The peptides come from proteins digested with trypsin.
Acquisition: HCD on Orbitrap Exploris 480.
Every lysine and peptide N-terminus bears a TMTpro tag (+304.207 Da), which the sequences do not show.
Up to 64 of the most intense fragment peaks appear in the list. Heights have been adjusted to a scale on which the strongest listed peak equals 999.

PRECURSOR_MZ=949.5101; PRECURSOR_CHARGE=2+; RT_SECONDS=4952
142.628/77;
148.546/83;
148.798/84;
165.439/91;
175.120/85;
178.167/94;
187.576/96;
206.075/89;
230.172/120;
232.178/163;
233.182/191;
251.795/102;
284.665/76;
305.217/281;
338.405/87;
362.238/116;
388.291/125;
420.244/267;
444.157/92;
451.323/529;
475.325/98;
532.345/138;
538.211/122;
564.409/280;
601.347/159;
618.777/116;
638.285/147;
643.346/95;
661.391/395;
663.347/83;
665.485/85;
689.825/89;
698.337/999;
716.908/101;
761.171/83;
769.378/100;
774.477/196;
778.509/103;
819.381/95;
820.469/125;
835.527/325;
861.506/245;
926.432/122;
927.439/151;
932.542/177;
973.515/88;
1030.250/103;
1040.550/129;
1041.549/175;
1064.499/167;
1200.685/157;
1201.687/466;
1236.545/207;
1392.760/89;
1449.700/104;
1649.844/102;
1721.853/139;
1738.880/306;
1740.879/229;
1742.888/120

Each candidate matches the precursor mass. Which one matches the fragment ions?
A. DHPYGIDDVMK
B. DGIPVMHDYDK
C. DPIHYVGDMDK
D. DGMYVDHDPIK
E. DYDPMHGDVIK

Choice E (DYDPMHGDVIK).

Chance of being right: 99%
What each peak is: 698.337 [b3], 451.323 [y1], 835.527 [y5], 305.217 [intact tag], 564.409 [y2], 420.244 [b1], 1200.685 [y8], 538.211 [int(PMHGD)], 926.432 [b5], 778.509 [y4]